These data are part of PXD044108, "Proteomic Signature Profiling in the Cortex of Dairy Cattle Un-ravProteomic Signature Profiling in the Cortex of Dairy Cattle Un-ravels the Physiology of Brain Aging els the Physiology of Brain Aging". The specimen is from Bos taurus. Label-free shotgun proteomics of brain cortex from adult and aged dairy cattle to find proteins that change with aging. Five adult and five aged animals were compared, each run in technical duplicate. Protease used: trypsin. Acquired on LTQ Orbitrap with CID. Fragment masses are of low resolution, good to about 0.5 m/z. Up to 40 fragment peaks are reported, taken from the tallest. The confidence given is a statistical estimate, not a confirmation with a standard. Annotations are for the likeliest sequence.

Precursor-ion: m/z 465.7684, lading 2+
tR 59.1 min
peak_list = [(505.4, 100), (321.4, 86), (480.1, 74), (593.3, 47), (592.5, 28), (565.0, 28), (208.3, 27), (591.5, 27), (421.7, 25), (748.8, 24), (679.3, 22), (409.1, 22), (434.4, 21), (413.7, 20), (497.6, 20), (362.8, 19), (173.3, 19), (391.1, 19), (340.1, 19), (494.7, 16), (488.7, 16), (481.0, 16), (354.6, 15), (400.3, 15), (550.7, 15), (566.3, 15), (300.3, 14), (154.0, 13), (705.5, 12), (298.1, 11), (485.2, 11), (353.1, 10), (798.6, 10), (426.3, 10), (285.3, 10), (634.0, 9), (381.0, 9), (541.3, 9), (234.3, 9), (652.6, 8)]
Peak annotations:
- y2, 234.3
- y3, 321.4
- y4, 434.4
- y5, 505.4
- y7, 705.5
- b4, 426.3
- b5, 497.6
- b2-H2O, 208.3
- b6-H2O, 592.5
- a3, 285.3
Potential peptides:
* QPSIAISSK	99%
PTMs: none; Theoretical neutral mass: 929.5182 Da; Matched intensity: 36%; Backbone bonds with an ion: 5 of 8; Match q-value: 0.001